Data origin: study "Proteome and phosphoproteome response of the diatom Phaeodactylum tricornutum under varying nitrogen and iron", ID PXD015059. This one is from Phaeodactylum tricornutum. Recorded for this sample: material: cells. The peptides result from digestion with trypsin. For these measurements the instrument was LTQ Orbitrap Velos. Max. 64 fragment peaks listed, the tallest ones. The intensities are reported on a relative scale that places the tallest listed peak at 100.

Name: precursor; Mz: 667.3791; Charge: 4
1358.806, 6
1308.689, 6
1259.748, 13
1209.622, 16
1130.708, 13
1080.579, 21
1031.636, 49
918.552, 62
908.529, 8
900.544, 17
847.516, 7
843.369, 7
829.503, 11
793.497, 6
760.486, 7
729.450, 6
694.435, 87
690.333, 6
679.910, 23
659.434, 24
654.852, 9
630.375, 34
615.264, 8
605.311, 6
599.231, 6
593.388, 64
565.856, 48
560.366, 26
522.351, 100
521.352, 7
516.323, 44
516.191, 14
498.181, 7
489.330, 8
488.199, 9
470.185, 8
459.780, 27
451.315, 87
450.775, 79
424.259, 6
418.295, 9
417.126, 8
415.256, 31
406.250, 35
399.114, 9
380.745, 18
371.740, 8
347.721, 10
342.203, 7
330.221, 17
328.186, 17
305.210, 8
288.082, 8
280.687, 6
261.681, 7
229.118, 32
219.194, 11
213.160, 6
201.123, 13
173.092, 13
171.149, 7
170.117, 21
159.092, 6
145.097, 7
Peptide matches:
1) (itraq8)-LAAVTSALVEVVEGDDVTAAK(itraq8) - 99%
Precursor mass error: -4.7 ppm; Intensity explained: 61%; Bond coverage: 19 of 20; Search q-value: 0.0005; Residues the ladder does not order: G14-D15
Peak annotations:
1358.806, 6 [b11]
1308.689, 6 [y10]
1259.748, 13 [b10]
1209.622, 16 [y9]
1130.708, 13 [b9]
1080.579, 21 [y8]
1031.636, 49 [b8]
918.552, 62 [b7]
908.529, 8 [y6]
900.544, 17 [b7-H2O]
847.516, 7 [b6]
843.369, 7 [unassigned]
829.503, 11 [b6-H2O]
793.497, 6 [y5]
760.486, 7 [b5]
729.450, 6 [unassigned]
694.435, 87 [y4]
690.333, 6 [unassigned]
679.910, 23 [unassigned]
659.434, 24 [b4]
654.852, 9 [y10^2]
630.375, 34 [unassigned]
615.264, 8 [unassigned]
605.311, 6 [y9^2]
599.231, 6 [unassigned]
593.388, 64 [y3]
565.856, 48 [unassigned]
560.366, 26 [b3]
522.351, 100 [y2]
521.352, 7 [unassigned]
516.323, 44 [unassigned]
516.191, 14 [unassigned]
498.181, 7 [unassigned]
489.330, 8 [b2]
488.199, 9 [unassigned]
470.185, 8 [unassigned]
459.780, 27 [unassigned]
451.315, 87 [y1]
450.775, 79 [unassigned]
424.259, 6 [unassigned]
418.295, 9 [b1]
417.126, 8 [EGDD internal]
415.256, 31 [unassigned]
406.250, 35 [unassigned]
399.114, 9 [unassigned]
380.745, 18 [unassigned]
371.740, 8 [unassigned]
347.721, 10 [y4^2]
342.203, 7 [LVE internal]
330.221, 17 [unassigned]
328.186, 17 [VEV internal]
305.210, 8 [whole tag]
288.082, 8 [GDD internal]
280.687, 6 [unassigned]
261.681, 7 [y2^2]
229.118, 32 [VE internal]
219.194, 11 [unassigned]
213.160, 6 [LV internal]
201.123, 13 [VT internal]
173.092, 13 [TA internal]
171.149, 7 [unassigned]
170.117, 21 [unassigned]
159.092, 6 [unassigned]
145.097, 7 [TA-CO internal]